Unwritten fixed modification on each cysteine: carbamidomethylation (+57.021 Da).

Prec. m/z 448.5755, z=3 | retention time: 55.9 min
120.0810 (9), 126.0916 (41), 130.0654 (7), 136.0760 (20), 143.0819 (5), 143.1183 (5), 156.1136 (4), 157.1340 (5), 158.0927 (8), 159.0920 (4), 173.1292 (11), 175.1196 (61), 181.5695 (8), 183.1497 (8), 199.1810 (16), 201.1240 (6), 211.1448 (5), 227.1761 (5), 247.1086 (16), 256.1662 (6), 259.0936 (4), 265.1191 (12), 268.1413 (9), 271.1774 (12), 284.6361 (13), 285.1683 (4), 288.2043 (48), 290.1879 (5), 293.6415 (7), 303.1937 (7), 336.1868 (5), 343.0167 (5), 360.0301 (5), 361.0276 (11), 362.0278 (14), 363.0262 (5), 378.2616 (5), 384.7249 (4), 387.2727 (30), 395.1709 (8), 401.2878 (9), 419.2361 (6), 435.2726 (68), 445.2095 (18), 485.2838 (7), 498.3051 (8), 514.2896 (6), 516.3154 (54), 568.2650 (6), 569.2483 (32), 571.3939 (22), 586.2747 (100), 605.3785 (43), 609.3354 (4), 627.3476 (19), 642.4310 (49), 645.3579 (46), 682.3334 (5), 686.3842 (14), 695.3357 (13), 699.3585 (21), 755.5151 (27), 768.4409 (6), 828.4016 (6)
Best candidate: QRWDIEEVIR
Confidence in the match: secure
Not ruled out: none found
Formula: C59H94N18O18 | Error: +4.0 ppm | Explained intensity: 47% | Cleavages seen: 7 of 9 | Protein: Serine palmitoyltransferase 2 (LCB2, P40970) | Species: Saccharomyces cerevisiae | Neutral mass: 1342.705 Da | Order taken from the database: Q1-R2, W3-D4
Explained peaks: 158.0927 [y1-NH3+], 159.0920 [Imm-W], 175.1196 [y1+], 259.0936 [int(EE)], 268.1413 [b2-NH3+], 271.1774 [y2-NH3+], 284.6361 [b4-H2O++], 285.1683 [b2+], 288.2043 [y2+], 293.6415 [b4++], 387.2727 [y3+], 498.3051 [y4-H2O+], 516.3154 [y4+], 568.2650 [b4-H2O+], 569.2483 [b4-NH3+], 586.2747 [b4+], 627.3476 [y5-H2O+], 645.3579 [y5+], 682.3334 [b5-NH3+], 699.3585 [b5+], 828.4016 [b6+]

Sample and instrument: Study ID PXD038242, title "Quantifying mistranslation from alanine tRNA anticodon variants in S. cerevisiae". Biological source: Saccharomyces cerevisiae. The sample: material: cells; medium: medium lacking leucine and uracil. Proteins were cut into peptides with trypsin. Acquisition: HCD on Orbitrap Eclipse.